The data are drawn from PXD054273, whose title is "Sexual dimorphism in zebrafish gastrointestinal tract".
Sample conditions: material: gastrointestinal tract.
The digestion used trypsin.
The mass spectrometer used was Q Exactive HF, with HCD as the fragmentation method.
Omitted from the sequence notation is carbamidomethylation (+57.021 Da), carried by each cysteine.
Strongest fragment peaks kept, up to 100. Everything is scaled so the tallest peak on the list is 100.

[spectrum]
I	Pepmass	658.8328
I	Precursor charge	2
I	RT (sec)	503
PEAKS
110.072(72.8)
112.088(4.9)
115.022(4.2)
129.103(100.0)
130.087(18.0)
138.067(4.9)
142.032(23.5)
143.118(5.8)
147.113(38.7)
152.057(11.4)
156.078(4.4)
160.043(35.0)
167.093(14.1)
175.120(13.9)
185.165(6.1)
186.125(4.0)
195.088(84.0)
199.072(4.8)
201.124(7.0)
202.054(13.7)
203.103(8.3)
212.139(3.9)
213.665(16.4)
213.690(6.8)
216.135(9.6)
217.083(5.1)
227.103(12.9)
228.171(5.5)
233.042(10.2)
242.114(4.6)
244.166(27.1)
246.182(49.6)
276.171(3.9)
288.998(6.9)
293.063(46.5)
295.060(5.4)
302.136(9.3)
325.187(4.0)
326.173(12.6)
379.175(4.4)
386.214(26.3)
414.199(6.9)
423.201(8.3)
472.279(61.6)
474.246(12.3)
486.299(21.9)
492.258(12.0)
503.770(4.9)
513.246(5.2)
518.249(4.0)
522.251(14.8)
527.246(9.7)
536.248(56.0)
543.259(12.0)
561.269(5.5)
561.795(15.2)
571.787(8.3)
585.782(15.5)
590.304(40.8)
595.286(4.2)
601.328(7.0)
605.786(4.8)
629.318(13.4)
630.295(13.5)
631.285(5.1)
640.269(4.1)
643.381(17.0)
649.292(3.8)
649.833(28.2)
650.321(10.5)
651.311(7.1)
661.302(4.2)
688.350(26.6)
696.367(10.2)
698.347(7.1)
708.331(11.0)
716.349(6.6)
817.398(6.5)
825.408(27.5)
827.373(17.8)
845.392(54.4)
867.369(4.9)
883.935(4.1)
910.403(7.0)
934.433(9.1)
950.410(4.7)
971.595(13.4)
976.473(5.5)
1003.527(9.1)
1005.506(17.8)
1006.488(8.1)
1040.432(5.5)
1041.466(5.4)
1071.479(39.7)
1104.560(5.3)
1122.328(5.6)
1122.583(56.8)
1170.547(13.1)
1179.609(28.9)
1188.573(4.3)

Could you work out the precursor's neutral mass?
1315.651 Da, which is the difference m/z − 1.00728 multiplied by 2.

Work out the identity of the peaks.
110.072 -> Imm-H, 129.103 -> y1-H2O, 130.087 -> y1-NH3, 147.113 -> y1, 167.093 -> a2, 195.088 -> b2, 199.072 -> internal SE-H2O, 201.124 -> internal SI, 217.083 -> internal SE, 227.103 -> internal EP, 228.171 -> y2-H2O, 242.114 -> internal GPS, 246.182 -> y2, 326.173 -> internal PEV, 379.175 -> b4, 414.199 -> b8-H2O²⁺, 423.201 -> b8²⁺, 472.279 -> y4, 474.246 -> b5-H2O, 492.258 -> b5, 527.246 -> b10-H2O²⁺, 536.248 -> b10²⁺, 561.795 -> y10²⁺, 585.782 -> b11²⁺, 590.304 -> y11²⁺, 629.318 -> b6, 649.833 -> p-H2O²⁺, 650.321 -> p-NH3²⁺, 651.311 -> internal PSIHSE, 688.350 -> y6, 716.349 -> b7, 817.398 -> a8, 825.408 -> y7, 827.373 -> b8-H2O, 845.392 -> b8, 1071.479 -> b10, 1122.583 -> y10, 1170.547 -> b11, 1179.609 -> y11

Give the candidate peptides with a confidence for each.
1. HGPSIHSEPEVK (confidence 99%)

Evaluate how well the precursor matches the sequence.
The expected m/z is 658.8333, making the error -0.8 ppm.

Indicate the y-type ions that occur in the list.
y1, y2, y4, y6, y7, y10 and y11.